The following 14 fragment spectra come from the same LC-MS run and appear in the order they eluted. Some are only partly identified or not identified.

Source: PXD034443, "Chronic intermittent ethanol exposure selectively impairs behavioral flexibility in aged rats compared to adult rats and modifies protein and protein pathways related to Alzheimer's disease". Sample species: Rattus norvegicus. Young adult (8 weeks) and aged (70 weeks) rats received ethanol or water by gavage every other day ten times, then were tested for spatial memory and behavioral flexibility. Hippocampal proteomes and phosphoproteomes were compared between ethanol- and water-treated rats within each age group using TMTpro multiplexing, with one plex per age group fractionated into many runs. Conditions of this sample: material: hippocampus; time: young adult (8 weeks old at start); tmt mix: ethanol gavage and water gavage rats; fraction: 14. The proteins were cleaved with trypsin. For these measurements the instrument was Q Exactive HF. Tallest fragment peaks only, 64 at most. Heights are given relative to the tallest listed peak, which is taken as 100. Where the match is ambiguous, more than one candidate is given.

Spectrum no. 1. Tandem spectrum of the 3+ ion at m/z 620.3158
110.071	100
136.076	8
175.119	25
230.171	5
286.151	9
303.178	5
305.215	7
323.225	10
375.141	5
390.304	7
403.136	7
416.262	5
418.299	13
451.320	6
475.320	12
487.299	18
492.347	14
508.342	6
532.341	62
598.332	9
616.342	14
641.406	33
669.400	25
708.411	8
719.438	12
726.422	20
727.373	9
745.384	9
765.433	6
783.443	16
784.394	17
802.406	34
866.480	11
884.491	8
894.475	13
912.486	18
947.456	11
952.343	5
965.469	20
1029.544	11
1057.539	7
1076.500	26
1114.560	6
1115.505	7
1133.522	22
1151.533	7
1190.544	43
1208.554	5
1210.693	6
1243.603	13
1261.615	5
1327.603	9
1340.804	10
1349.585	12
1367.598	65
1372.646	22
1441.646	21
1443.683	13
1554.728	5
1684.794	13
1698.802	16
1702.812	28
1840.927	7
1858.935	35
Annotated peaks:
110.071 → imm(H)
1367.598 → y13-NH3
532.341 → b3
1190.544 → y11
1858.935 → precursor
802.406 → y7
641.406 → a4
1076.500 → y9
669.400 → b4
175.119 → y1
1372.646 → b11
1133.522 → y10
1441.646 → y14
726.422 → b5
965.469 → y8
487.299 → y4
784.394 → y7-H2O
783.443 → b6
616.342 → y5
418.299 → b1
894.475 → b7
1443.683 → b12
1243.603 → b10
475.320 → b2
866.480 → a7
947.456 → y8-H2O
1029.544 → a8
727.373 → y6-H2O
745.384 → y6
286.151 → y2-NH3
1327.603 → y12
598.332 → y5-H2O
136.076 → imm(Y)
708.411 → b5-H2O
390.304 → a1
1057.539 → b8
1115.505 → y10-H2O
305.215 → tag ion
765.433 → b6-H2O
1114.560 → b9
416.262 → y3
303.178 → y2
Sequence: [+304.2071]-IGGHGGE[-18.0106]YGEEALQR
How sure: 0.90
Competing matches: -
Elemental formula: C74[13C]7H124N22[15N]2O26 | Calculated mass: 1857.9294 Da | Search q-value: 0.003

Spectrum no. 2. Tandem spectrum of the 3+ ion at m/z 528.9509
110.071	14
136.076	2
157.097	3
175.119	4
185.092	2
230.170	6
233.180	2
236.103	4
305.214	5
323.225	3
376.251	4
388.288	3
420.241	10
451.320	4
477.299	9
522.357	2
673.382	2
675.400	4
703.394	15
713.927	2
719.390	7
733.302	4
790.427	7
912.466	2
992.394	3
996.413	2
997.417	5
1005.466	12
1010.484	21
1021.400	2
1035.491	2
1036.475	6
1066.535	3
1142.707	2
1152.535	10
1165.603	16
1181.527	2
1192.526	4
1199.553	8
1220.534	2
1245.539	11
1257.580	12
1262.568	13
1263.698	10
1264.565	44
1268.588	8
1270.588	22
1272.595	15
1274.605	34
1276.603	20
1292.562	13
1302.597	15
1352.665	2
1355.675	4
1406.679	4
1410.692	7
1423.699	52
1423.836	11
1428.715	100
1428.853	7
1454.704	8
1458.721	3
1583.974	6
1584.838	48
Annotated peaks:
1584.838 → precursor
1165.603 → y7
420.241 → b1
305.214 → tag ion
451.320 → y1
1066.535 → y6
912.466 → b5
522.357 → y2
673.382 → y3
136.076 → imm(Y)
Sequence: [+304.2071]-DVTYEEAK[+304.2071] + a sodium ion in place of a proton (+21.982 Da) (site open)
How sure: 0.40
Competing matches: -

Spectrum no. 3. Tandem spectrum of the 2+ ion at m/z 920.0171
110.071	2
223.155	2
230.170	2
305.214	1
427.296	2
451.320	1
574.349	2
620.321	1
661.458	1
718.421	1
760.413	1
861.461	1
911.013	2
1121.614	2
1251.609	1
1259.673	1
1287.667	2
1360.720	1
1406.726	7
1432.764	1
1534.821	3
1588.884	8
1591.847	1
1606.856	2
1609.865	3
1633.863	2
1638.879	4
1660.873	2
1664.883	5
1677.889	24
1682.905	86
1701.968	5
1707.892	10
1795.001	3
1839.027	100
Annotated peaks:
1839.027 → precursor
1287.667 → b8
1121.614 → y7
911.013 → precursor-H2O 2+
110.071 → imm(H)
861.461 → y5
305.214 → tag ion
760.413 → y4
451.320 → y1
1259.673 → a8
718.421 → b3
Sequence: [+304.2071]-HIYFITGETK[+304.2071] and a sodium ion in place of a proton (+21.982 Da), position not fixed by the fragments
How sure: 0.40
Competing matches: -

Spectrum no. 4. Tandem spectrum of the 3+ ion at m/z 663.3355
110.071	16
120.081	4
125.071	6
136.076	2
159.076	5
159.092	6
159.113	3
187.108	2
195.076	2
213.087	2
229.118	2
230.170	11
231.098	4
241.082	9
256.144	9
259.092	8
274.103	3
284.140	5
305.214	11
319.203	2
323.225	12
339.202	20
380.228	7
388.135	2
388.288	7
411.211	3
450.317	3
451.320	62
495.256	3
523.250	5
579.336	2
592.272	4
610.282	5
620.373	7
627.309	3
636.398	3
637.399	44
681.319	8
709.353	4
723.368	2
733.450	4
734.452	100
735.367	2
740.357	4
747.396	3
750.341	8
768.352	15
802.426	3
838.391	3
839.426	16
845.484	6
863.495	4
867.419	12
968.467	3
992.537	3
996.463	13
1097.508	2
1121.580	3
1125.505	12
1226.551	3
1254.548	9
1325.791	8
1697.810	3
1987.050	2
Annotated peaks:
734.452 → y3
451.320 → y1
637.399 → y2
839.426 → a6
768.352 → b5
996.463 → b7
1125.505 → b8
867.419 → b6
305.214 → tag ion
1254.548 → b9
256.144 → internal-PW-CO
241.082 → internal-EE-H2O
750.341 → b5-H2O
259.092 → internal-EE
681.319 → b4
620.373 → y2-NH3
159.092 → imm(W)
845.484 → y4-H2O
284.140 → internal-PW
863.495 → y4
740.357 → a5
231.098 → internal-EE-CO
159.113 → internal-SV-CO
968.467 → a7
992.537 → y5
1121.580 → y6
1226.551 → a9
187.108 → internal-SV
1097.508 → a8
229.118 → internal-VE
388.135 → internal-EEE
319.203 → y2 2+
Sequence: [+304.2071]-SADCSVEEEPWK[+304.2071]
How sure: 0.99
Competing matches: -
Elemental formula: C74[13C]14H136N16[15N]4O29S | Calculated mass: 1986.9854 Da

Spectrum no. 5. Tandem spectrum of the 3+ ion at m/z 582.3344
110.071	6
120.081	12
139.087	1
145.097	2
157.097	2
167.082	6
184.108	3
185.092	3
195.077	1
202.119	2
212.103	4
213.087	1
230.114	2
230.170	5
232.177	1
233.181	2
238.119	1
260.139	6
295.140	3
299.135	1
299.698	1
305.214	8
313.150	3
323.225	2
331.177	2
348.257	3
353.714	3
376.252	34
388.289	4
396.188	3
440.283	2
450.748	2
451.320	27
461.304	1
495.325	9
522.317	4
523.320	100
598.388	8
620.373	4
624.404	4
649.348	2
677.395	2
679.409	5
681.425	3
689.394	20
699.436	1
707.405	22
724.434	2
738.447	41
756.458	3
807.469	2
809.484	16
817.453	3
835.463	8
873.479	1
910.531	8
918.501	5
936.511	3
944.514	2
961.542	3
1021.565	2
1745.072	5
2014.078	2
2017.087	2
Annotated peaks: -
Sequence: no reliable match

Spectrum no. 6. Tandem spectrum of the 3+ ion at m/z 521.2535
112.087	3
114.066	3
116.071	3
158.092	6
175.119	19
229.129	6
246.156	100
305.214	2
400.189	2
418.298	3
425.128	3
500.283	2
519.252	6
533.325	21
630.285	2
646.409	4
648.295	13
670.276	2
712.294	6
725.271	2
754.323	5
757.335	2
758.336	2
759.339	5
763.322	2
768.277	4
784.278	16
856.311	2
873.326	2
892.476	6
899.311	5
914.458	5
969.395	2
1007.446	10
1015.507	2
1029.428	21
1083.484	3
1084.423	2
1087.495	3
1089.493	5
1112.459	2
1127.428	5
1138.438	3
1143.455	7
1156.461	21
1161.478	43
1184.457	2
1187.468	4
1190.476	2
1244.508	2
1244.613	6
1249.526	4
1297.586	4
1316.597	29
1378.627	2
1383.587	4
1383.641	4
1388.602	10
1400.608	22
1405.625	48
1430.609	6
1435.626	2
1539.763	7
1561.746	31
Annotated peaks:
246.156 → y2
1561.746 → precursor
1316.597 → b9
533.325 → b2
1029.428 → y9
175.119 → y1
648.295 → y6
519.252 → y5
229.129 → y2-NH3
158.092 → y1-NH3
914.458 → b5
899.311 → y8-NH3
1127.428 → y10-NH3
646.409 → b3
768.277 → y7-NH3
418.298 → b1
112.087 → imm(R-NH3)
425.128 → internal-D[+21.9819]EGT
630.285 → y6-H2O
305.214 → tag ion
Sequence: [+304.2071]-LDLMDEGTDAR with a sodium ion in place of a proton (+21.982 Da) (unlocalised)
How sure: 0.90
Competing matches: -

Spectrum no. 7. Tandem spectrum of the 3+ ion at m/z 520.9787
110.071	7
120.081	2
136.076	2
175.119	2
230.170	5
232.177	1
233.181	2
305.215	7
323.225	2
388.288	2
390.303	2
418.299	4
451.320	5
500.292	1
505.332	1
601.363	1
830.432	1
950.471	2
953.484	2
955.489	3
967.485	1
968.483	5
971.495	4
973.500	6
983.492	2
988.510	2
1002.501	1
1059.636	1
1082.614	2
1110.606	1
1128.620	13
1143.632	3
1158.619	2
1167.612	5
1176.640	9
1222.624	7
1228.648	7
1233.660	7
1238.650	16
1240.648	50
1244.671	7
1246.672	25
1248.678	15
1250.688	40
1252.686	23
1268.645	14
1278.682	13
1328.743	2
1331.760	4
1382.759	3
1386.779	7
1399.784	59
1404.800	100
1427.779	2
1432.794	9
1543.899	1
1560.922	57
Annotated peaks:
1560.922 → precursor
305.215 → tag ion
451.320 → y1
418.299 → b1
1143.632 → y7
1082.614 → a7
390.303 → a1
505.332 → b2
830.432 → y4
1110.606 → b7
Sequence: [+304.2071]-ISLLNNEK[+304.2071] with a sodium ion in place of a proton (+21.982 Da) (unlocalised)
How sure: 0.25
Competing matches: -

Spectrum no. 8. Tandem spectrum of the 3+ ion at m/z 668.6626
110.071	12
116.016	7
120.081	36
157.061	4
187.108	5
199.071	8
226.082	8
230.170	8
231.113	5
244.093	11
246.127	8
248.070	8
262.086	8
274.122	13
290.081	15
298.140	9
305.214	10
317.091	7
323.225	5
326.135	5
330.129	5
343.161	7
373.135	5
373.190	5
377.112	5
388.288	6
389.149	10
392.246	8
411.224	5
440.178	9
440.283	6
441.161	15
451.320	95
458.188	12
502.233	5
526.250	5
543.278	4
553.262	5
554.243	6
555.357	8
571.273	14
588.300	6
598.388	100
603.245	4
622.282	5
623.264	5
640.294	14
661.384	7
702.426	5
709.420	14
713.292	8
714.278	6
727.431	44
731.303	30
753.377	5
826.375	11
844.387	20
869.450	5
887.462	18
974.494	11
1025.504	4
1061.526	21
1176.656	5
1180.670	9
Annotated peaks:
598.388 → y2
451.320 → y1
727.431 → y3
120.081 → imm(F)
731.303 → b6
1061.526 → y6
844.387 → b7
887.462 → y4
290.081 → internal-C[+57.0215]E
441.161 → b4-NH3
571.273 → b5
709.420 → y3-H2O
274.122 → internal-LC[+57.0215]
458.188 → b4
826.375 → b7-H2O
974.494 → y5
244.093 → b2
389.149 → internal-DLC[+57.0215]
305.214 → tag ion
440.178 → b4-H2O
262.086 → internal-C[+57.0215]E-CO
248.070 → internal-SC[+57.0215]
226.082 → b2-H2O
246.127 → internal-LC[+57.0215]-CO
713.292 → b6-H2O
343.161 → b3
554.243 → b5-NH3
714.278 → b6-NH3
502.233 → internal-DLC[+57.0215]L
553.262 → b5-H2O
187.108 → internal-VS
373.190 → internal-C[+57.0215]LV
377.112 → internal-SC[+57.0215]E
330.129 → internal-DVD
326.135 → b3-NH3
869.450 → y4-H2O
543.278 → a5
Sequence: QDVDLC[+57.0215]LVSSC[+57.0215]EFK[+304.2071]
How sure: 0.99
Competing matches: -
Elemental formula: C79[13C]7H139N19[15N]2O29S2 | Calculated mass: 2002.9665 Da | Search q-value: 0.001 | Species: Rattus norvegicus

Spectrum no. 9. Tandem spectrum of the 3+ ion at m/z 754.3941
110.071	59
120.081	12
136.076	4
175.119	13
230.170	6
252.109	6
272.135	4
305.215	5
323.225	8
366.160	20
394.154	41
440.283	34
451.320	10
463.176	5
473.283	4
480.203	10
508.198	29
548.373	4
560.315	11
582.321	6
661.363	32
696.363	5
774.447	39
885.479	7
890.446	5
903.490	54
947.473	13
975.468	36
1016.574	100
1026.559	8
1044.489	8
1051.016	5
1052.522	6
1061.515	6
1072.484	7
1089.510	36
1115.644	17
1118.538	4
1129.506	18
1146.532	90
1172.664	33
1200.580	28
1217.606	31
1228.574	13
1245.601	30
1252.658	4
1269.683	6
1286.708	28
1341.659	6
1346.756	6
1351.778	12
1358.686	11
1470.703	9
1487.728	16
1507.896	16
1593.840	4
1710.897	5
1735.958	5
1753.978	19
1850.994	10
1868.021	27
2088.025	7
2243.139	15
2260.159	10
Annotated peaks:
1016.574 → y9
1146.532 → b7
110.071 → imm(H)
903.490 → y8
774.447 → y7
1089.510 → b6
975.468 → b5
1172.664 → y11
661.363 → y6
1217.606 → a8
1245.601 → b8
1286.708 → y12
1129.506 → b7-NH3
1115.644 → y10
1487.728 → b10
1228.574 → b8-NH3
175.119 → y1
947.473 → a5
1358.686 → b9
560.315 → y5
1470.703 → b10-NH3
885.479 → y8-H2O
1072.484 → b6-NH3
1269.683 → y12-NH3
1341.659 → b9-NH3
1061.515 → a6
305.215 → tag ion
272.135 → y2-NH3
1118.538 → a7
473.283 → y4
136.076 → imm(Y)
Sequence: [+304.2071]-C[+57.0215]LHN[-17.0265]YNGVLEITSALNR
How sure: 0.60
Competing matches: [+304.2071]-C[+57.0215]LHNYN[-17.0265]GVLEITSALNR [0.10]

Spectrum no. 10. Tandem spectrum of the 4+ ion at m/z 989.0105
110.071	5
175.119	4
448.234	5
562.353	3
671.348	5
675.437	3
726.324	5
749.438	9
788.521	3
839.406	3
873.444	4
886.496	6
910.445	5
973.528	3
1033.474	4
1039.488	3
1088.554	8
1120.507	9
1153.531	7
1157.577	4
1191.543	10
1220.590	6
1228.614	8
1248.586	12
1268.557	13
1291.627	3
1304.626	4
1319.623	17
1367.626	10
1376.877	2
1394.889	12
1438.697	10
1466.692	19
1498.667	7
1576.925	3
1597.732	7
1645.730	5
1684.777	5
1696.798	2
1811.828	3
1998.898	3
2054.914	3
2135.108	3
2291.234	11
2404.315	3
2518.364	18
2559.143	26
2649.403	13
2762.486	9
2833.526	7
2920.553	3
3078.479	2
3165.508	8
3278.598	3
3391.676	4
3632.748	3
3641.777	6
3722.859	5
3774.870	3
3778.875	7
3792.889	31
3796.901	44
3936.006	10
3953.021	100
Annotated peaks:
3953.021 → precursor
2559.143 → y24
2518.364 → b19
2649.403 → b20
1394.889 → b8
2291.234 → b17
1191.543 → y11
2762.486 → b21
1120.507 → y10
3165.508 → y27
2833.526 → b22
671.348 → y6
3391.676 → y29
1304.626 → y12
175.119 → y1
873.444 → y8
1033.474 → y9
3278.598 → y28
562.353 → b3
675.437 → b4
2404.315 → b18
2920.553 → b23
788.521 → b5
1998.898 → y19
3078.479 → y26
1376.877 → b8-H2O
Sequence: [+304.2071]-SAVLISSK[+304.2071]PGC[+57.0215]FVAGADINMLASC[+57.0215]TTPQEAAR with a sodium ion in place of a proton (+21.982 Da); the site is not settled
How sure: 0.90
Competing matches: -

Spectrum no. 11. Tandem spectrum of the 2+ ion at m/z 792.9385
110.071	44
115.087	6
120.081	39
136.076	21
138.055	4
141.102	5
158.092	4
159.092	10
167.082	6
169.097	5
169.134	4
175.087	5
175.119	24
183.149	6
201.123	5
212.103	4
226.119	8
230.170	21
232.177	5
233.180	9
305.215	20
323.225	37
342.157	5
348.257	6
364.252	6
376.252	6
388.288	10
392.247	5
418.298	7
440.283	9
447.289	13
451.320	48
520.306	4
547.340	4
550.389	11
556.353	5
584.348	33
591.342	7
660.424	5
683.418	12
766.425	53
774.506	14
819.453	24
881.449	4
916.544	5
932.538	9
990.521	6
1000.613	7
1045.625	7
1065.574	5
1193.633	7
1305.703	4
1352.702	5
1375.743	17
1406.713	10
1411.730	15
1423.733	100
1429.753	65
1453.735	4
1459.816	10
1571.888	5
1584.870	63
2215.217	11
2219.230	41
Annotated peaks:
1584.870 → precursor
766.425 → y5
819.453 → b5
175.119 → y1
136.076 → imm(Y)
305.215 → tag ion
159.092 → imm(W)
932.538 → b6
1045.625 → b7
591.342 → b3
1193.633 → y9
364.252 → a1
1065.574 → y8
392.247 → b1
881.449 → y6
520.306 → b2
158.092 → y1-NH3
Sequence: [+304.2071]-SQAIDLLYW[+15.9949]R
How sure: 0.75
Competing matches: -

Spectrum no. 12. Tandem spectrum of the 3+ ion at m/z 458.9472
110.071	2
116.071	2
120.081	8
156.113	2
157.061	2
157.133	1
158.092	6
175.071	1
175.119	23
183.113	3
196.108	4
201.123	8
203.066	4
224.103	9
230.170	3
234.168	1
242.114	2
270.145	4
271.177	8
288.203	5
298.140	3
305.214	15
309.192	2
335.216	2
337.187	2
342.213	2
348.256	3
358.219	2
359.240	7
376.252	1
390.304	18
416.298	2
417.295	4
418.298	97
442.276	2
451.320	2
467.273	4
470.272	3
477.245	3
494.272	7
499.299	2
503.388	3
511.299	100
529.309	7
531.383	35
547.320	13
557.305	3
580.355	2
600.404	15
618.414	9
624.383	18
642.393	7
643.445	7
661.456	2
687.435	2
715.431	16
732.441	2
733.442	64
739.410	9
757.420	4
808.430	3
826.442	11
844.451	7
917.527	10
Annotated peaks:
511.299 → y5-H2O
418.298 → b1
733.442 → b4
531.383 → b2
175.119 → y1
624.383 → y6-H2O
390.304 → a1
715.431 → b4-H2O
600.404 → b3-H2O
305.214 → tag ion
826.442 → y8-H2O
224.103 → internal-ST[-18.0106]A-H2O
739.410 → y7-H2O
618.414 → b3
271.177 → y2-NH3
201.123 → internal-LS
529.309 → y5
844.451 → y8
359.240 → y3
642.393 → y6
158.092 → y1-NH3
288.203 → y2
757.420 → y7
203.066 → internal-SD
183.113 → internal-LS-H2O
503.388 → a2
342.213 → y3-NH3
242.114 → internal-ST[-18.0106]A
442.276 → y4
175.071 → internal-SD-CO
Sequence: [+304.2071]-LLSDIST[-18.0106]ALR
How sure: 0.70
Competing matches: [+304.2071]-LLSDIS[-18.0106]TALR [0.10]

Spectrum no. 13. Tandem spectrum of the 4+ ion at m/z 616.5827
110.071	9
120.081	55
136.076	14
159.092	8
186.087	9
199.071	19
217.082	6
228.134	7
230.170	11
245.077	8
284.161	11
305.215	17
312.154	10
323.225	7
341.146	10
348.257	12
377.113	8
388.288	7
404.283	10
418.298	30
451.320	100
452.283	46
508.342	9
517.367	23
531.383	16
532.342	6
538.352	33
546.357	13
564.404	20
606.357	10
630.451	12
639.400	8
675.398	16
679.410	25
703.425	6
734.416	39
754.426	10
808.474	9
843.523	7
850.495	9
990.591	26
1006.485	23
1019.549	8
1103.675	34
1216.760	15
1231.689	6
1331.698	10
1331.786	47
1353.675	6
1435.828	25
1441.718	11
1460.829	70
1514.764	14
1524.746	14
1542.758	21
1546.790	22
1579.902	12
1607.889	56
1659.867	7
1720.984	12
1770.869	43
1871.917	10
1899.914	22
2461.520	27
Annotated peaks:
451.320 → y1
1770.869 → b13
418.298 → b1
1899.914 → b14
1546.790 → y11
1542.758 → b11
564.404 → y2
305.215 → tag ion
675.398 → b3
1514.764 → a11
1524.746 → b11-H2O
546.357 → b2
1441.718 → b10
1871.917 → a14
1331.698 → y9
808.474 → y4
1659.867 → y12
Sequence: [+304.2071]-LQEELSQAESTIDELK[+304.2071] with a sodium ion in place of a proton (+21.982 Da) (unlocalised)
How sure: 0.90
Competing matches: -

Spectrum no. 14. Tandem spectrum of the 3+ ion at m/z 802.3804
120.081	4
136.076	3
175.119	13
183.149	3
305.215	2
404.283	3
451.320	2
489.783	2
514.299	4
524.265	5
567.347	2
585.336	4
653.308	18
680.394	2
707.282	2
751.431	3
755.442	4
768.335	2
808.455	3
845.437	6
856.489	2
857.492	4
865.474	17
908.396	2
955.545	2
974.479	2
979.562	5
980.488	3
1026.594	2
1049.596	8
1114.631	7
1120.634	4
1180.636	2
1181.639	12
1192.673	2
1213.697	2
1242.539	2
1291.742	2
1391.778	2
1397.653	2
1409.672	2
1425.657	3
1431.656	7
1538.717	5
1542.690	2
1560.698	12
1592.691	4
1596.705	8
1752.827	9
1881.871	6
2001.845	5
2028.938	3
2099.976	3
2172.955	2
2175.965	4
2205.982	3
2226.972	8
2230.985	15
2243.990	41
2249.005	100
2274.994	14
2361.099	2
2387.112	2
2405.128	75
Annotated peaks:
2405.128 → precursor
653.308 → y5
175.119 → y1
1560.698 → y13
1752.827 → b12
845.437 → b4
1881.871 → b13
2001.845 → y16
524.265 → y4
120.081 → imm(F)
2099.976 → b15
404.283 → b1
980.488 → y8
2028.938 → b14
1425.657 → b9
136.076 → imm(Y)
305.215 → tag ion
1409.672 → y12
567.347 → b2
768.335 → y6
1542.690 → y13-H2O
1397.653 → a9
Sequence: [+304.2071]-VYYDETAQEIVDEFAMR with a sodium ion in place of a proton (+21.982 Da); the site is not settled
How sure: 0.90
Competing matches: -
Species: Rattus norvegicus